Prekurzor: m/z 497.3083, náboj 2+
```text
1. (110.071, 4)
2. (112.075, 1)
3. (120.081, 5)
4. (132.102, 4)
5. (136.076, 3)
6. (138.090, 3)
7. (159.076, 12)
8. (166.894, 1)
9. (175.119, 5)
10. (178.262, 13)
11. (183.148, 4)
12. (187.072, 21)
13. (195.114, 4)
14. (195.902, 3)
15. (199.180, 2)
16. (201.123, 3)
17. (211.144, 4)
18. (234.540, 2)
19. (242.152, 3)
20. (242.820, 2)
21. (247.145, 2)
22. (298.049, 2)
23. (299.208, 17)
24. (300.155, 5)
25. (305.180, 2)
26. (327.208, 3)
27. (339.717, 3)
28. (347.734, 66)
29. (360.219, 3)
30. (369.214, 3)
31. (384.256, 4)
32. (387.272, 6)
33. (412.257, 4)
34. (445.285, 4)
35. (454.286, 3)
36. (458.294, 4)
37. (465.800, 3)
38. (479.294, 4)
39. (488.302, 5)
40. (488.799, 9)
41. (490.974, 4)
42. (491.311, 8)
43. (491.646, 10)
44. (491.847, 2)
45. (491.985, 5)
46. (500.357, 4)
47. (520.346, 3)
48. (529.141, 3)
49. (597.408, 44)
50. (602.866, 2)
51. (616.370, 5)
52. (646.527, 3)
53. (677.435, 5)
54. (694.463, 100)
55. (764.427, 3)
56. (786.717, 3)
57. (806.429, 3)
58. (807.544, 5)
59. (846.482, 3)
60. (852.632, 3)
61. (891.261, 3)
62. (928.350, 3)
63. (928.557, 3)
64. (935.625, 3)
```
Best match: DALPPIVLR (firm)
Calculated monoisotopic mass: 992.6019 Da; Mass error: +0.2 ppm; Share of listed intensity explained: 66%; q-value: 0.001; Source protein: Winged helix repair factor 1 (WHR1, P49842); Position in protein: 54-62; Neutral mass: 992.602 Da; Residues the ladder does not order: D1-A2, V7-L8
Fragment ions: 175.119 y1; 387.272 y3; 500.357 y4; 597.408 y5; 299.208 y5 2+; 694.463 y6; 347.734 y6 2+; 807.544 y7; 187.072 b2; 300.155 b3; 677.435 y6-NH3; 159.076 a2; 488.302 prec-H2O 2+; 488.799 prec-NH3 2+; 183.148 LP-CO internal; 195.114 PP internal; 211.144 LP internal

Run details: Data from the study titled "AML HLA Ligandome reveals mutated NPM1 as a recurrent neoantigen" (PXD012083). Organism of origin: Homo sapiens. Conditions of this sample: clinical group: acute myeloid leukemia; extract: HLA-bound peptides (immunoprecipitation). The peptides were measured without protease digestion. Which fragmentation method? HCD.